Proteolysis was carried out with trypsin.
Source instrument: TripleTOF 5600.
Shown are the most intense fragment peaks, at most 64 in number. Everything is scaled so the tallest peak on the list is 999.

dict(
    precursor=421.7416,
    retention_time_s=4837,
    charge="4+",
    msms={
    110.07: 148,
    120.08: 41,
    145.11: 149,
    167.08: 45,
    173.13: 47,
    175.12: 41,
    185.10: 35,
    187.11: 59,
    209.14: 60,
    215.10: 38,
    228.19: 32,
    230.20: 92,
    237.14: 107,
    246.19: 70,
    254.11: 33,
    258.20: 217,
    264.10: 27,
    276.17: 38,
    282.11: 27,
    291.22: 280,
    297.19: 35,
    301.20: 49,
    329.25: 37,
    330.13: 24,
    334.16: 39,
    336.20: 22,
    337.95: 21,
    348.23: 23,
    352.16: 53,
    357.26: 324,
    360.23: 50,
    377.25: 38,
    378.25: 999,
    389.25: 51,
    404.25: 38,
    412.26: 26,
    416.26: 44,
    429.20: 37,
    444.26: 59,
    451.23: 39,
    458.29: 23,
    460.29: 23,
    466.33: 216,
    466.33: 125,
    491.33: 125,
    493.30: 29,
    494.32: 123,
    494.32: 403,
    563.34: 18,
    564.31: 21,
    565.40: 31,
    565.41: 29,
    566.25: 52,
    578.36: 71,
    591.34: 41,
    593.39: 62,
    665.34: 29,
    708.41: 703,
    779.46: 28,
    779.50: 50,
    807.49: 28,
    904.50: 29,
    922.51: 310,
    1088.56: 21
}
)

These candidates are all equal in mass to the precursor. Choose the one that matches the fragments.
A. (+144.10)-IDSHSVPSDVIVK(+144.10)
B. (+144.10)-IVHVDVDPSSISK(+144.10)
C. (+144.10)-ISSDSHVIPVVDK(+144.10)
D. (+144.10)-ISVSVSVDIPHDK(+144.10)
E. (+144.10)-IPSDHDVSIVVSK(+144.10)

Answer B: (+144.10)-IVHVDVDPSSISK(+144.10). Count the b and y ions that match: 2 for A, 13 for B, 2 for C, 2 for D and 3 for E.

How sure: near certain
Interpreted peaks: 110.07 (imm. H), 230.20 (a1), 258.20 (b1), 291.22 (y1), 297.19 (b4++), 336.20 (int(VHV)), 352.16 (int(HVD)), 357.26 (b2), 360.23 (y2-H2O), 378.25 (y2), 404.25 (b6++), 429.20 (int(VDVD)), 451.23 (int(VHVD)), 466.33 (a3), 491.33 (y3), 494.32 (b3), 565.40 (a4), 578.36 (y4), 593.39 (b4), 708.41 (b5), 807.49 (b6), 904.50 (b7-H2O), 922.51 (b7)